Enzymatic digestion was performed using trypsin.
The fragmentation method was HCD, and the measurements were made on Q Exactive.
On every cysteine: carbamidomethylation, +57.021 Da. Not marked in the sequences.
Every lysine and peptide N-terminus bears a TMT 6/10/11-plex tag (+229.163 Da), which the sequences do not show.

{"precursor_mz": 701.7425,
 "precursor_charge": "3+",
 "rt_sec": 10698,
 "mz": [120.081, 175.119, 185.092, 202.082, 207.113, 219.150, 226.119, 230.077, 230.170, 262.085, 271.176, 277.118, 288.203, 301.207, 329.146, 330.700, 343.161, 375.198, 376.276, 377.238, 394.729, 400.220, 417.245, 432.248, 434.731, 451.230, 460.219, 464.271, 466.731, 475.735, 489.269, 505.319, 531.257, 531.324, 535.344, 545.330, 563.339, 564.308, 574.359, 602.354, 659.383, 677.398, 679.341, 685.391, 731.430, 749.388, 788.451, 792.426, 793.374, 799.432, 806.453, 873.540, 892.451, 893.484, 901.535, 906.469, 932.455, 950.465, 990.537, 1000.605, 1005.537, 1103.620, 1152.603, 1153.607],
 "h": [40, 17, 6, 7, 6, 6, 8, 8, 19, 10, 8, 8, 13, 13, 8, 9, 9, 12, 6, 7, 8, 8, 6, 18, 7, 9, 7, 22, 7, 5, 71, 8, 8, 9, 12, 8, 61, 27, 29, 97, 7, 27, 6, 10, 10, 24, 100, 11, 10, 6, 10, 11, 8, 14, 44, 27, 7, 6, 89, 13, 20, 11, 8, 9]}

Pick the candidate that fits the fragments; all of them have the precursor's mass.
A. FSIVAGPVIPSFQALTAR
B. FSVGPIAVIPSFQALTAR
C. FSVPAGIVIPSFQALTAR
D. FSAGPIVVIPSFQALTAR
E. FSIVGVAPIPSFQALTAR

Answer: C

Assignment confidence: 99%
Peak assignments:
788.45: b6
990.54: y9
563.34: b3
901.54: b7
120.08: Imm-F
464.27: b2
230.17: tag ion
175.12: y1
893.48: y8
1000.61: b8
535.34: a3
1103.62: y10
873.54: a7
731.43: b5
806.45: y7
531.32: y5
545.33: b3-H2O
226.12: internal-PAG
394.73: y7-H2O^2
531.26: internal-PSFQA
377.24: b1
460.22: internal-PSFQ
659.38: y6
185.09: internal-PS